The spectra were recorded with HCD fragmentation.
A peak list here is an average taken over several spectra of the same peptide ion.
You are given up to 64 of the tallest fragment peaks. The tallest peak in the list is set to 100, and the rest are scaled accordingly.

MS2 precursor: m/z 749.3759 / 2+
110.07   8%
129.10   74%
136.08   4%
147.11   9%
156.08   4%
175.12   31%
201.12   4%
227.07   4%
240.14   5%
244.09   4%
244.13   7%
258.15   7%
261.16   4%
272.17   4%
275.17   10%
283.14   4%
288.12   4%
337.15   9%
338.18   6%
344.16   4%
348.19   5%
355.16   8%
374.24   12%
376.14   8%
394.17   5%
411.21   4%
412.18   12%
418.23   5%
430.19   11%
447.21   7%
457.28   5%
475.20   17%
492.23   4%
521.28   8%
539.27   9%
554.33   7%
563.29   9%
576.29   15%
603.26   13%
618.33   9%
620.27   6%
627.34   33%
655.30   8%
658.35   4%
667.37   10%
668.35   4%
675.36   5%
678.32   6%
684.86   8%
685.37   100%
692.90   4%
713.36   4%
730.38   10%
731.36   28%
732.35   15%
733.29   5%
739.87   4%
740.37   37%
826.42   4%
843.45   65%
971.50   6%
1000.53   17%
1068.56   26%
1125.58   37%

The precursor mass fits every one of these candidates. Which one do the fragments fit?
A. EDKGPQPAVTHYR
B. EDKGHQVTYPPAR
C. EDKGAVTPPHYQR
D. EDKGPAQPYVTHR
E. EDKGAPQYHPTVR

Candidate A, EDKGPQPAVTHYR.

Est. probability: 99%
Peak labels: 175.12 y1+; 338.18 y2+; 576.29 y4+; 675.36 y5+; 843.45 y7+; 971.50 y8+; 1068.56 y9+; 1125.58 y10+; 563.29 y10++; 627.34 y11++; 684.86 y12++; 430.19 b4+; 655.30 b6+; 826.42 y7-NH3+; 618.33 y11-H2O++; 227.07 b2-H2O+; 355.16 b3-H2O+; 412.18 b4-H2O+; 740.37 precursor-H2O++; 201.12 int. VT; 244.13 int. DK; 283.14 int. GPQ; 110.07 Imm-H; 136.08 Imm-Y